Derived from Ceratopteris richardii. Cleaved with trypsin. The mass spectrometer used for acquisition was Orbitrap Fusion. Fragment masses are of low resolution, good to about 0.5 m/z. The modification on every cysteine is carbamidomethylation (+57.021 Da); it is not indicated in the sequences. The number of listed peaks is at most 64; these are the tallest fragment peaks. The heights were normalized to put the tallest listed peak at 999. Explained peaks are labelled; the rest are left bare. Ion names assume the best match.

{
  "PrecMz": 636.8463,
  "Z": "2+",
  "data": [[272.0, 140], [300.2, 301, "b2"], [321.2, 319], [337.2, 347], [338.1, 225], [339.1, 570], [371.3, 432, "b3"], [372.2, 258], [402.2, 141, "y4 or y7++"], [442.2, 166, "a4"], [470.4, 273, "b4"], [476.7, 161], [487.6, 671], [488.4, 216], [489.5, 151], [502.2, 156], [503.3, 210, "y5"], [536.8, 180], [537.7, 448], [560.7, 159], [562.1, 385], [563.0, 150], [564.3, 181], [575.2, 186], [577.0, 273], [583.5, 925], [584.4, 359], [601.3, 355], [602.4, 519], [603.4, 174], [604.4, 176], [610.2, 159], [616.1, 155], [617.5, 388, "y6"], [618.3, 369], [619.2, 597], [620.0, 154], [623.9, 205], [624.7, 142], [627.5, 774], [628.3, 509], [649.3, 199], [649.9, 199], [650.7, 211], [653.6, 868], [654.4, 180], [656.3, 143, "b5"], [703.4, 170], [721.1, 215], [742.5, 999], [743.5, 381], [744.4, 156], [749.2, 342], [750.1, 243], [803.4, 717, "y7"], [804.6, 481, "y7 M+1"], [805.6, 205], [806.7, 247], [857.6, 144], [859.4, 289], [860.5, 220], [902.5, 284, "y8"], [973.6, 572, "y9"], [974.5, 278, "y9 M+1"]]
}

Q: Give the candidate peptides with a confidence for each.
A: LWAVWNTIGGR, high, 99%